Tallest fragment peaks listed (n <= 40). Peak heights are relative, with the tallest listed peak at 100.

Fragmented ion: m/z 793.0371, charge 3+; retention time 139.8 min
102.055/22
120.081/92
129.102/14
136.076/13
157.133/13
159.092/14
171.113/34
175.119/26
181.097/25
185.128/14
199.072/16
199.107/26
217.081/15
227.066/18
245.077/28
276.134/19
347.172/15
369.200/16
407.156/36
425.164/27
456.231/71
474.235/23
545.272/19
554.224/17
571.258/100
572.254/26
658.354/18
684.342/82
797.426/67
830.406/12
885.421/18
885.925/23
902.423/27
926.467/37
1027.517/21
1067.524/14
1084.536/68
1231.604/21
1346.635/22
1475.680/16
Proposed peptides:
1) EDPTFQALEDFGTELIDSGHR (0.99)
Chemical formula: C103H153N27O38
Monoisotopic mass: 2376.0870 Da
Mass error: +1.0 ppm
Share of listed intensity explained: 87%
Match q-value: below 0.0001
Protein's organism: Mus musculus
Observed mass: 2376.089 Da
Residues the ladder does not order: E1-D2, P3-Q6, A7-L8, G19-H20
Peak assignments: 102.055 [a_1]; 120.081 [imm F]; 157.133 [AL-CO internal]; 171.113 [PT-CO internal]; 175.119 [y_1]; 181.097 [PT-H2O internal]; 185.128 [AL internal]; 199.107 [PT internal]; 217.081 [a_2]; 227.066 [b_2-H2O]; 245.077 [b_2]; 276.134 [FQ internal]; 347.172 [FQA internal]; 369.200 [y_3]; 425.164 [b_4-H2O]; 456.231 [y_4]; 474.235 [PTFQ internal]; 545.272 [PTFQA internal]; 571.258 [y_5]; 658.354 [PTFQAL internal]; 684.342 [y_6]; 797.426 [y_7]; 830.406 [y_15²⁺]; 885.421 [y_16-H2O²⁺]; 885.925 [y_16-NH3²⁺]; 902.423 [b_8]; 926.467 [y_8]; 1027.517 [y_9]; 1084.536 [y_10]; 1231.604 [y_11]; 1346.635 [y_12]; 1475.680 [y_13]

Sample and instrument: Species: Mus musculus. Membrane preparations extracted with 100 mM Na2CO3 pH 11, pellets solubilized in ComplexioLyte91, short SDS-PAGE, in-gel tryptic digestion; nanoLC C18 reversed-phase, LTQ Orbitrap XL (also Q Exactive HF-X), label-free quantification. Protein digestion was performed with trypsin.